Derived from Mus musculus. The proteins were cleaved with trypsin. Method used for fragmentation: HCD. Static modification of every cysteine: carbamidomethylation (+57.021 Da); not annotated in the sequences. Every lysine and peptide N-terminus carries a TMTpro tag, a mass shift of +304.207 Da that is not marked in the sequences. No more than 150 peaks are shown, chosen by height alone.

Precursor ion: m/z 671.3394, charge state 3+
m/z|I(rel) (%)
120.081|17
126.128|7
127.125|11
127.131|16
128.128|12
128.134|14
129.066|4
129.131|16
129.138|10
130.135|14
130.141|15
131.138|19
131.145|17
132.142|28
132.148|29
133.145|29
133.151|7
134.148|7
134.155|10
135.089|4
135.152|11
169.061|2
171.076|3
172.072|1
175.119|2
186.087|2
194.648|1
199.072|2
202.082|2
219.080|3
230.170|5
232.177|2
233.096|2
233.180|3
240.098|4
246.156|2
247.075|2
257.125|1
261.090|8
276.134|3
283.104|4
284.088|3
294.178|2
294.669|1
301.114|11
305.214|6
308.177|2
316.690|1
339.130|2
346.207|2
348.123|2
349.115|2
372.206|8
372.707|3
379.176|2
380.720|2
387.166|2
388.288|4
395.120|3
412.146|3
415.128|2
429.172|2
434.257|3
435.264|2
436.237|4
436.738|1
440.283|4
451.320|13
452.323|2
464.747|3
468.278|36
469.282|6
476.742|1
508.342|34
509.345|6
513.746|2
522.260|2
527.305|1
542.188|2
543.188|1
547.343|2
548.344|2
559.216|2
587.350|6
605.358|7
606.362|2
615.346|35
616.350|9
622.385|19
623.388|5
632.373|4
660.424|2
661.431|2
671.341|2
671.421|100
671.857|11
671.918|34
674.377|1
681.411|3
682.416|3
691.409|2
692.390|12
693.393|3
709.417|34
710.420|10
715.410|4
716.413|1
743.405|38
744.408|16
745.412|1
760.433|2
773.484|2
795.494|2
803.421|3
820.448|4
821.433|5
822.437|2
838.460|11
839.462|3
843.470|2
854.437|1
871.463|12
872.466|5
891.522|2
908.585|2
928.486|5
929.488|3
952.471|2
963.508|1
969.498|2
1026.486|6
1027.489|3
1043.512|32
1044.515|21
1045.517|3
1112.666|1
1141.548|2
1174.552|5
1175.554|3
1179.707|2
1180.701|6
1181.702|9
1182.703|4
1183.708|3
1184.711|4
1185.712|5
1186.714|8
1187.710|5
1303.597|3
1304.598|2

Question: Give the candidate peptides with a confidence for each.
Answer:
1. YFQQGDMESNGK: 99%

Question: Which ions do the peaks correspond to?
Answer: 120.081 -> imm(F) | 126.128 -> reporter | 127.125 -> reporter | 127.131 -> reporter | 128.128 -> reporter | 128.134 -> reporter | 129.131 -> reporter | 129.138 -> reporter | 130.135 -> reporter | 130.141 -> reporter | 131.138 -> reporter | 131.145 -> reporter | 132.142 -> reporter | 132.148 -> reporter | 133.145 -> reporter | 133.151 -> reporter | 134.148 -> reporter | 134.155 -> reporter | 135.152 -> reporter | 172.072 -> int(NG) | 186.087 -> int(QG) | 202.082 -> int(SN) | 219.080 -> int(DM-CO) | 233.096 -> int(ME-CO) | 247.075 -> int(DM) | 257.125 -> int(QQ) | 261.090 -> int(ME) | 276.134 -> int(FQ) | 301.114 -> int(QGD) | 305.214 -> cleaved tag | 346.207 -> y4-H2O++ | 348.123 -> int(MES) | 429.172 -> int(QQGD) | 440.283 -> a1 | 451.320 -> y1 | 452.323 -> y1 iso1 | 468.278 -> b1 | 469.282 -> b1 iso1 | 476.742 -> y6-NH3++ | 508.342 -> y2 | 509.345 -> y2 iso1 | 587.350 -> a2 | 605.358 -> y3-NH3 | 606.362 -> y3-NH3 iso1 | 615.346 -> b2 | 616.350 -> b2 iso1 | 622.385 -> y3 | 623.388 -> y3 iso1 | 671.341 -> precursor+++ | 691.409 -> y4-H2O | 692.390 -> y4-NH3 | 693.393 -> y4-NH3 iso1 | 709.417 -> y4 | 710.420 -> y4 iso1 | 715.410 -> a3 | 716.413 -> a3 iso1 | 743.405 -> b3 | 744.408 -> b3 iso1 | 745.412 -> b3 iso2 | 820.448 -> y5-H2O | 821.433 -> y5-NH3 | 822.437 -> y5-NH3 iso1 | 838.460 -> y5 | 839.462 -> y5 iso1 | 843.470 -> a4 | 854.437 -> b4-NH3 | 871.463 -> b4 | 872.466 -> b4 iso1 | 928.486 -> b5 | 929.488 -> b5 iso1 | 952.471 -> y6-NH3 | 969.498 -> y6 | 1026.486 -> b6-NH3 | 1027.489 -> b6-NH3 iso1 | 1043.512 -> b6 | 1044.515 -> b6 iso1 | 1045.517 -> b6 iso2 | 1141.548 -> y8 | 1174.552 -> b7 | 1175.554 -> b7 iso1 | 1303.597 -> b8 | 1304.598 -> b8 iso1

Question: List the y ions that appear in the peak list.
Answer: y1, y2, y3, y4, y5, y6 and y8.

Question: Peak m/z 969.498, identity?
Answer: What appears at m/z 969.498 is y6, namely the last 6 residues (MESNGK), charge 1+.

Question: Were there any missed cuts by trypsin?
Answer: Missed cleavages: none.